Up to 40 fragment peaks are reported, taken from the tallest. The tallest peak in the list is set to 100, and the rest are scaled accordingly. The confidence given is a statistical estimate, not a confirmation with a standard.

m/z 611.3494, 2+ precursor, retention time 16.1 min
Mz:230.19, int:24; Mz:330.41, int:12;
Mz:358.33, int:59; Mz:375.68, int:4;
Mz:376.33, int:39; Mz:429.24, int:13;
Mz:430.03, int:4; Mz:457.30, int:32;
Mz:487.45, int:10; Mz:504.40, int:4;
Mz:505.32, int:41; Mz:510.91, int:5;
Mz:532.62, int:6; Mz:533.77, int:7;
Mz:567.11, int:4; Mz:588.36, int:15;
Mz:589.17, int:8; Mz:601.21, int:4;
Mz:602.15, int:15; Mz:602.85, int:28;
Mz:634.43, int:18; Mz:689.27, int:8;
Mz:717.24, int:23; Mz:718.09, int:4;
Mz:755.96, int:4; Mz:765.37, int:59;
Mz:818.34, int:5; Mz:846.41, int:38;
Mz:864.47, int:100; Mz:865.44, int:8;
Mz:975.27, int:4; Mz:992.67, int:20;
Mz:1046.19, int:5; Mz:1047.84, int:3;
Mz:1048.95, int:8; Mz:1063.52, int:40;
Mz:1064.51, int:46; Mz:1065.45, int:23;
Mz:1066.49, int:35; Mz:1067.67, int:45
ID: (tmt)-AGVEMEK(tmt)
Est. probability: 0.65
Runners-up: (tmt)-AGVMEEK(tmt) (prob. 0.20)
Labelled peaks for the leading candidate:
  358.33 b2+
  376.33 y1+
  429.24 a3+
  457.30 b3+
  505.32 y2+
  602.15 precursor-H2O++
  717.24 b5+
  718.09 b5+ M+1
  765.37 y4+
  818.34 a6+
  846.41 b6+
  864.47 y5+
  865.44 y5+ M+1

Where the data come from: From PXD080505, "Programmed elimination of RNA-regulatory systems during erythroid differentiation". The study covers Homo sapiens and Mus musculus. Conditions of this sample: material: sorted blood reticulocytes; method: TMT multiplexed, SPS-MS3 with FAIMS; fraction: BPRP fraction 12. Proteolytic enzyme: trypsin. Spectra were acquired by CID fragmentation. Fragment tolerance: 0.5 m/z.